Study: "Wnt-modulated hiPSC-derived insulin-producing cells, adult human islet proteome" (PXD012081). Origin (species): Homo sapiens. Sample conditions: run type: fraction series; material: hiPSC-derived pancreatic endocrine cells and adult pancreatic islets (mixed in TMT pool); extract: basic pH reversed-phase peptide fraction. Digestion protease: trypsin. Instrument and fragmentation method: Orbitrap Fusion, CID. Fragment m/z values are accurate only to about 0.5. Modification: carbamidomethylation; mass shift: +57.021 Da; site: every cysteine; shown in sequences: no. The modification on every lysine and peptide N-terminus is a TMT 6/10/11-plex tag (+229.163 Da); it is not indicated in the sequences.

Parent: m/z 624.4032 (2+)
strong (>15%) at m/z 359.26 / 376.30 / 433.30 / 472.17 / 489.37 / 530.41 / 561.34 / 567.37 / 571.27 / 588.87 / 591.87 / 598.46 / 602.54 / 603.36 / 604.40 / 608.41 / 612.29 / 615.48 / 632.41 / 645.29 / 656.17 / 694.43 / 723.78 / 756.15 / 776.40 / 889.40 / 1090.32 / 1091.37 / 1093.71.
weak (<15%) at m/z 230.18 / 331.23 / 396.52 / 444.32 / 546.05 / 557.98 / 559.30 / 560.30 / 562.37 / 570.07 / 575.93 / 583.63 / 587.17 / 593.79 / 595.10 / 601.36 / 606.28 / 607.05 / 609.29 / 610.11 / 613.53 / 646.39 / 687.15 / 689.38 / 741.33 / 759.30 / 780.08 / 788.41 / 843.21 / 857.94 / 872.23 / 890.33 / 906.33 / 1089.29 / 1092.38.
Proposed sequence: ELSSLIK
Est. probability: 0.55
Runners-up: EISSILK (0.15); ELSSIIK (0.15); ELSSILK (0.15)
What each peak is (best match):
mz,ion
615.48,p-H2O^2+
376.30,y1
776.40,y5
472.17,b2
602.54,y3
489.37,y2
359.26,b1
559.30,b3
689.38,y4
331.23,a1
741.33,b5-H2O
444.32,a2